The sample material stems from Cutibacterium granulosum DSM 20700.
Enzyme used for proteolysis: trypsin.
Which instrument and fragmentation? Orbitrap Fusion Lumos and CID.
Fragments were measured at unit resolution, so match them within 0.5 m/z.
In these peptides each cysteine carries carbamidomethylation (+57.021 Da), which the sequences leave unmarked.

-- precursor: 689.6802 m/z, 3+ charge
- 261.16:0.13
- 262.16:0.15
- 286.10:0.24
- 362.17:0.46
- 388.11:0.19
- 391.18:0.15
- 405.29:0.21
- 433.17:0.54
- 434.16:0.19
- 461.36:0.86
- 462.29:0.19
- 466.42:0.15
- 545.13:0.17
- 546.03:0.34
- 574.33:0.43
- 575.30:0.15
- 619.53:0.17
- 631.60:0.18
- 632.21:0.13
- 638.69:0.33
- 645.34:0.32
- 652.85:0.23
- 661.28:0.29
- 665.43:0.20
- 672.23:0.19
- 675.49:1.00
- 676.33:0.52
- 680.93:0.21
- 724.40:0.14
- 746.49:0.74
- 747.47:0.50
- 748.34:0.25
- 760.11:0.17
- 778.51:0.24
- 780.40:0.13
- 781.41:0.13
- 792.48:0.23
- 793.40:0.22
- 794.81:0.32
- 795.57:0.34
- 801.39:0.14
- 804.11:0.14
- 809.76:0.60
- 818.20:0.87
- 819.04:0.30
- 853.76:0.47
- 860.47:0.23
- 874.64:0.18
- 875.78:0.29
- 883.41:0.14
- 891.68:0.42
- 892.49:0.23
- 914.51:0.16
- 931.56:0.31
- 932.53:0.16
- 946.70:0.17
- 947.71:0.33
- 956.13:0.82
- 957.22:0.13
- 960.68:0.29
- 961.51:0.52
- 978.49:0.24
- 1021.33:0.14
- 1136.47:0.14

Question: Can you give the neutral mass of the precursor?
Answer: Mass (neutral) 2066.019 Da, computed as (m/z − 1.00728) × 3.

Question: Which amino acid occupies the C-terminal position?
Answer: Lysine, K.

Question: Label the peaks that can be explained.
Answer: 261.16 (y2+ +NK), 362.17 (y3+ +T), 461.36 (y4+ +V), 574.33 (y5+ +I), 675.49 (y6+ +T), 746.49 (y7+ +A), 931.56 (y9+ +NA), 466.42 (y9++), 638.69 (y12++ +WSA), 818.20 (y15++ +PDF), 891.68 (y16++ +F), 956.13 (y17++ +E), 286.10 (b3+ +GVE), 433.17 (b4+ +F), 645.34 (b6+ +PD), 792.48 (b7+ +F), 978.49 (b8+ +W), 1136.47 (b10+ +SA), 661.28 (b12++ +NA), 804.11 (b15++ +ATI), 853.76 (b16++ +V), 914.51 (y9-NH3+), 405.29 (a4+), 434.16 (b4+ isotope), 462.29 (y4+ isotope), 575.30 (y5+ isotope), 676.33 (y6+ isotope), 932.53 (y9+ isotope)

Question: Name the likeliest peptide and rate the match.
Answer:
#1 GVEFPDFWSANAATIVTNK | 0.99

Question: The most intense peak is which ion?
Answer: At m/z 675.49 the ion is y6+, which denotes the last 6 residues (TIVTNK), charge 1+.

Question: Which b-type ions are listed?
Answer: b3, b4, b6, b7, b8, b10, b12, b15 and b16.